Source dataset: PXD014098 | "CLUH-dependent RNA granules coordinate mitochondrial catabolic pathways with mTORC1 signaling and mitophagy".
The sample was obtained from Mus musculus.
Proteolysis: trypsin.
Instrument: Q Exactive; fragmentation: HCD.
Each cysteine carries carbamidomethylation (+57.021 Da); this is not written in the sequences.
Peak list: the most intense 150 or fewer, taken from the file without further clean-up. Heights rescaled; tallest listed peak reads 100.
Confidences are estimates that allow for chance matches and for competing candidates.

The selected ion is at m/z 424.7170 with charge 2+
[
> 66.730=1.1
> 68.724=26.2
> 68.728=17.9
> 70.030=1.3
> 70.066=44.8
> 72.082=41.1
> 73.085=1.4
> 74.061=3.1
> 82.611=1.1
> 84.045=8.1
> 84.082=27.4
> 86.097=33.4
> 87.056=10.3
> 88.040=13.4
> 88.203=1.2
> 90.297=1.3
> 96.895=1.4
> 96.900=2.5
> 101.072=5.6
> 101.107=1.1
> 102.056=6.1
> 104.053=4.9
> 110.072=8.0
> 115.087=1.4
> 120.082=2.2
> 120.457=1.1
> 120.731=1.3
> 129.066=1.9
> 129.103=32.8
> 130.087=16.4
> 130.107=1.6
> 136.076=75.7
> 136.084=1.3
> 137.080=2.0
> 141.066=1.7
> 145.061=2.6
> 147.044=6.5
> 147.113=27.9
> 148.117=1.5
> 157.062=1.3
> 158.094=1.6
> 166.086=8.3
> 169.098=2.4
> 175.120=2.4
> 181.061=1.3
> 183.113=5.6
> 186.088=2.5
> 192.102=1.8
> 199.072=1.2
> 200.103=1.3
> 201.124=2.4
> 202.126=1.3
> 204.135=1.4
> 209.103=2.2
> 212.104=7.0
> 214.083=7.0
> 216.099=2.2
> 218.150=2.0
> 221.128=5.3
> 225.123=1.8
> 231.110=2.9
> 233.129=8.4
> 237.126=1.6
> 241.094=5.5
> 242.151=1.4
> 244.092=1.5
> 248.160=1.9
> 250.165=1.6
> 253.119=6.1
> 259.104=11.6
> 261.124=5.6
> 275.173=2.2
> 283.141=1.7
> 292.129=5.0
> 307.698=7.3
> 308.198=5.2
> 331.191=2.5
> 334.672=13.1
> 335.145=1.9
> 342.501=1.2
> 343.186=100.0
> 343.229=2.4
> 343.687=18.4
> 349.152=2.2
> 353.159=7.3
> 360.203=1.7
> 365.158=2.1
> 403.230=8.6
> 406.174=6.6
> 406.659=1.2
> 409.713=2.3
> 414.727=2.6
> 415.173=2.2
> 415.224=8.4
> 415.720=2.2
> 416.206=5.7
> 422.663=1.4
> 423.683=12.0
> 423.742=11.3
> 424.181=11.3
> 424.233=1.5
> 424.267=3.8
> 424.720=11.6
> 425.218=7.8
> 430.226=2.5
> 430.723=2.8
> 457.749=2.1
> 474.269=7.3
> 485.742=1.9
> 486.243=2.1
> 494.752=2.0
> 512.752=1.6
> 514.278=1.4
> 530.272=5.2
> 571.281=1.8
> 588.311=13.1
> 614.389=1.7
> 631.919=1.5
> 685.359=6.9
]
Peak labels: y1 +K = 147.113, y2 +A = 218.150, y3 +G = 275.173, y5 +GA = 403.230, y6 +A = 474.269, y7 +N = 588.311, y8 +P = 685.359, y8++ = 343.186, b2 +YP = 261.124, y1-H2O = 129.103, y1-NH3 = 130.087, y2-NH3 = 201.124, y7-NH3 = 571.281, y8-NH3++ = 334.672, a2 = 233.129, precursor-NH3++ = 416.206, precursor++ = 424.720, int(AG-CO) = 101.072, int(AG) = 129.066, int(NA-CO) = 158.094, int(NA) = 186.088, int(AGA) = 200.103, int(PN) = 212.104, int(PNA) = 283.141, imm P = 70.066, imm K-NH3 = 84.082, imm N = 87.056, imm K = 101.107, imm Y = 136.076, y1-H2O 13C = 130.107, imm Y 13C = 137.080, y1 13C = 148.117, y8++ 13C = 343.687
Proposed peptide: YPNAGAGAK 99%
Molecular formula: C37H57N11O12
Backbone bonds with an ion: 7 of 8
Order not fixed by the main ion series: G5-A6